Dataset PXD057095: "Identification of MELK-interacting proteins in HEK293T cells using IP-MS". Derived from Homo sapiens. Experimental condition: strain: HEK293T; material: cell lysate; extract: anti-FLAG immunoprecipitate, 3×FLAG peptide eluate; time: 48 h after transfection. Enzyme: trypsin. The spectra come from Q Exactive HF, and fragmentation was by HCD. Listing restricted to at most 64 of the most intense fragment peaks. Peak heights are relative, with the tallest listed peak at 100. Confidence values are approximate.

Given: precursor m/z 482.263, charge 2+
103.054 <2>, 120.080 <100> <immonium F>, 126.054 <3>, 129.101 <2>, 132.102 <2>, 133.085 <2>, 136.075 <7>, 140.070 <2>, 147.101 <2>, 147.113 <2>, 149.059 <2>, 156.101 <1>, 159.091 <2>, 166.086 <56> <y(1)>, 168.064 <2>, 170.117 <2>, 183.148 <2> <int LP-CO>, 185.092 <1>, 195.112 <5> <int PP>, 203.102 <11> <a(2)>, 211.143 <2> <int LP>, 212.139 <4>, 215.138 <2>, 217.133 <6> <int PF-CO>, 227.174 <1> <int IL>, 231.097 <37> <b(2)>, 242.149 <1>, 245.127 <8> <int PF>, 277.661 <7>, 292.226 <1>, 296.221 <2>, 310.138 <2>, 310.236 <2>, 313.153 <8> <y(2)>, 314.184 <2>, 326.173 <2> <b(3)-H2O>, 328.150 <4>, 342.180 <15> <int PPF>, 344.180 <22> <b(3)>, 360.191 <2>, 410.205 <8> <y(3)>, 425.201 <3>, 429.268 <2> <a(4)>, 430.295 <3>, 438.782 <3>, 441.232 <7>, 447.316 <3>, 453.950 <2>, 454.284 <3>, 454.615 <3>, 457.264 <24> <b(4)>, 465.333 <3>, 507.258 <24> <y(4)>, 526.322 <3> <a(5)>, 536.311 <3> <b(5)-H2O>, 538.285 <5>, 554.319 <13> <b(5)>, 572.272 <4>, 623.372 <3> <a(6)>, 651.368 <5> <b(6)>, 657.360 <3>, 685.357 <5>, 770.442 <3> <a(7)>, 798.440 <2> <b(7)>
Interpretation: TEILPPFF, probability 0.99
Chemical formula: C49H70N8O12
Intensity explained: 77%
From protein: Splicing factor 3B subunit 1 (SF3B1, O75533)
Organism: Homo sapiens
Observed mass: 962.511 Da
Stretches of unproven order: T1-E2